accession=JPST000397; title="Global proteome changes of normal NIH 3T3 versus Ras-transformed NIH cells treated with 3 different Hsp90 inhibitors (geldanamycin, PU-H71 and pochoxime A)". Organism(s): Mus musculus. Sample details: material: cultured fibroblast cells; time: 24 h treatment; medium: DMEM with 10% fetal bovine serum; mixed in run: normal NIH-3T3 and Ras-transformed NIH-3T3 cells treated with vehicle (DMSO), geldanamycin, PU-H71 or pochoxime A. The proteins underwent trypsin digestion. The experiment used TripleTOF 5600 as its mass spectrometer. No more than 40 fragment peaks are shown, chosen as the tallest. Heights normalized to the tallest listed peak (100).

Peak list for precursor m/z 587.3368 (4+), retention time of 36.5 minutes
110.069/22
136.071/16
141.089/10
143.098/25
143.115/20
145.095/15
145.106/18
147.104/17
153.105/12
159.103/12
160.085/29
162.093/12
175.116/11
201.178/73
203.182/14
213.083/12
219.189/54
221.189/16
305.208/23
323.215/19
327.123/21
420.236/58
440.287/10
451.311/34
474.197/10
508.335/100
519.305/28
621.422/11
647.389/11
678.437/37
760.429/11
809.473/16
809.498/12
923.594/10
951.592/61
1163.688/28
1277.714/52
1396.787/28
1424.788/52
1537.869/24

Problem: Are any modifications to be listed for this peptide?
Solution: Yes. Modification list: an iTRAQ 8-plex tag on the N-terminus, an iTRAQ 8-plex tag on K3 and an iTRAQ 8-plex tag on K13.

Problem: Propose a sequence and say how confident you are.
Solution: [iTRAQ8plex]-DVK[iTRAQ8plex]PDNFLMGLGK[iTRAQ8plex], 90%

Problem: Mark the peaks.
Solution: [(213.08, "int PD"), (305.21, "cleaved tag"), (420.24, "b1"), (451.31, "y1"), (474.20, "int PDNF"), (508.34, "y2"), (519.31, "b2"), (621.42, "y3"), (678.44, "y4"), (760.43, "b8-H2O++"), (809.47, "y5"), (923.59, "a3"), (951.59, "b3"), (1163.69, "b5"), (1277.71, "b6"), (1396.79, "a7"), (1424.79, "b7"), (1537.87, "b8")]

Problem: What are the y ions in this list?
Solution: y1, y2, y3, y4 and y5.

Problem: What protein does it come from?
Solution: Casein kinase I isoform delta (Csnk1d, Q9DC28), residues 128 to 140 (shared; other genes: 1).

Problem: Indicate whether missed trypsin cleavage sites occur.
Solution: It has none.